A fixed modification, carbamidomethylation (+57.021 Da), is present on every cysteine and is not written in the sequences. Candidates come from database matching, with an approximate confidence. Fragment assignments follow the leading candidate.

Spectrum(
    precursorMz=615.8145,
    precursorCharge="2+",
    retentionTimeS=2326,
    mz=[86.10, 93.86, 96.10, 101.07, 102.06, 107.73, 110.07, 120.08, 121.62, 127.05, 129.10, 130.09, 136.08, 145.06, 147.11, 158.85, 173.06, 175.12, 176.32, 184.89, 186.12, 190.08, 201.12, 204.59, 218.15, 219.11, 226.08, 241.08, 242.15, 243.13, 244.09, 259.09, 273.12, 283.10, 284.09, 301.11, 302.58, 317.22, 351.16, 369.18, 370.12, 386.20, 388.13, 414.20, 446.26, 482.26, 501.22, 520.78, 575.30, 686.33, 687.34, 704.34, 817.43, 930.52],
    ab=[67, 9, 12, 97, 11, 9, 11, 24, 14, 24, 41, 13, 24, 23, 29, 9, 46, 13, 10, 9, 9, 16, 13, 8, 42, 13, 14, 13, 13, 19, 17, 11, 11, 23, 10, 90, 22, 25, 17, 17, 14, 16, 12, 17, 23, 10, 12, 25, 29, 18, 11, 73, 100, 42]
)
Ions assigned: y1 (147.11) | y2 (218.15) | y3 (317.22) | y4 (446.26) | y5 (575.30) | y6 (704.34) | y7 (817.43) | y8 (930.52) | b2 (173.06) | b3 (301.11) | b4 (414.20) | y1-H2O (129.10) | y1-NH3 (130.09) | y2-NH3 (201.12) | y6-H2O (686.33) | y9-H2O 2+ (520.78) | b3-H2O (283.10) | b3-NH3 (284.09) | a2 (145.06) | a3 (273.12) | a4 (386.20) | EE-H2O internal (241.08) | QL internal (242.15) | LE internal (243.13) | DQ internal (244.09) | EE internal (259.09) | EEE-H2O internal (370.12) | EEE internal (388.13) | LEEE internal (501.22) | imm L/I (86.10) | imm Q (101.07) | imm E (102.06)
Interpretation: GDQLLEEEVAK
Match probability: 0.99
Modified residues: none; Explained intensity: 77%; Bonds covered: 9 of 10; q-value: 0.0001; Protein's organism: Aspergillus brasiliensis; Observed mass: 1229.614 Da

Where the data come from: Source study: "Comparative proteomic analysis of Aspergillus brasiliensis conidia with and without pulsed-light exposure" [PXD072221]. Biological source: Aspergillus brasiliensis CBS 101740. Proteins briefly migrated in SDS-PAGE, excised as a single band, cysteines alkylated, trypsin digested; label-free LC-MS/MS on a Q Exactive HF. Sample conditions: strain: CBS 101740; material: conidia; treatment: pulsed light; dose: 1.24 J/cm2. Proteins were digested with trypsin. Tandem mass spectra were obtained on Q Exactive HF.